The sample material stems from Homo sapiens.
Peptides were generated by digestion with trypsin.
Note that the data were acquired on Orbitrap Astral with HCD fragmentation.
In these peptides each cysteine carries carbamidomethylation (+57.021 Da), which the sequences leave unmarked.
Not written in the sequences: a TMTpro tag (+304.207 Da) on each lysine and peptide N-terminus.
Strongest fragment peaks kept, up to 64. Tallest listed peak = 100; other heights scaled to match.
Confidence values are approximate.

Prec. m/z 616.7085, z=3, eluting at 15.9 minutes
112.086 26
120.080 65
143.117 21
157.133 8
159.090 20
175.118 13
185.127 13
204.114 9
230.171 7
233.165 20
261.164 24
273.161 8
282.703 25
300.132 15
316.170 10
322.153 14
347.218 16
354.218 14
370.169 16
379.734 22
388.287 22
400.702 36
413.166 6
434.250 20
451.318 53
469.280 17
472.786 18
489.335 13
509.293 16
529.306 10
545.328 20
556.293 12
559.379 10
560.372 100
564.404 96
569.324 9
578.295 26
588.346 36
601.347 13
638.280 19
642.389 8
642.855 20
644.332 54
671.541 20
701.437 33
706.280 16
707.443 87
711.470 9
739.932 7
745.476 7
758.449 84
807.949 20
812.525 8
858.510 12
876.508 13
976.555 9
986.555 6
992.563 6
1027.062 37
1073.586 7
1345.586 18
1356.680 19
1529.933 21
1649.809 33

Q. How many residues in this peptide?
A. Length: 11 residues.

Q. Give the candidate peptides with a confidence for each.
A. LAAFLESTFLK
Probability: 0.99

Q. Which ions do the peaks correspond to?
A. 120.080 -> imm F, 282.703 -> y2++, 451.318 -> y1, 489.335 -> b2, 560.372 -> b3, 564.404 -> y2, 707.443 -> b4, 711.470 -> y3, 812.525 -> y4

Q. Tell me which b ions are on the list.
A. b2, b3 and b4.

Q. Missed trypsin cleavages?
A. Zero.